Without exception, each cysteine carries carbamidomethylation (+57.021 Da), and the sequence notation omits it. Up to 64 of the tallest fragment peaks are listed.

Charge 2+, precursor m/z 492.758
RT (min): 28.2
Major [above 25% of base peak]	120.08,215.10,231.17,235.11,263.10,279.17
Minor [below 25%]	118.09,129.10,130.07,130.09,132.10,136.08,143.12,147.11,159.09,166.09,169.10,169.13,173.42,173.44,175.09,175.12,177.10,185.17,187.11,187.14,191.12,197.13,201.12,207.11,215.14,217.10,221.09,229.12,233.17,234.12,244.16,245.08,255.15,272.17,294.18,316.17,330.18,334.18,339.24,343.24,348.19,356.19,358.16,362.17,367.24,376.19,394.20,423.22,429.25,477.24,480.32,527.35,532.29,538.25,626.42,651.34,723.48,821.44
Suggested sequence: YGLIDEFK (confidence 99%)
PTMs: none; Molecular formula: C47H69N9O14; Share of listed intensity explained: 31%; Cleavages seen: 7 of 7
Peak identities:
* 120.08 = imm F
* 136.08 = imm Y
* 429.25 = b4-18
* 316.17 = b3-18
* 821.44 = y7
* 294.18 = y2
* 147.11 = y1
* 221.09 = b2
* 538.25 = y4
* 651.34 = y5
* 129.10 = y1-18
* 358.16 = internal-IDE
* 423.22 = y3
* 334.18 = b3
* 130.09 = y1-17

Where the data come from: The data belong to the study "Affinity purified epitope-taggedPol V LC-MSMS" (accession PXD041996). Source species: Arabidopsis thaliana. Recorded for this sample: strain: T87 cell line; material: cultured cells; genotype: stably expressing 3xFLAG-10xHis-NRPE1 and GFP; extract: anti-FLAG affinity purified Pol V complex; medium: JPL3 medium. Proteins were cut into peptides with trypsin. Precursors were fragmented using HCD; instrument: Q Exactive.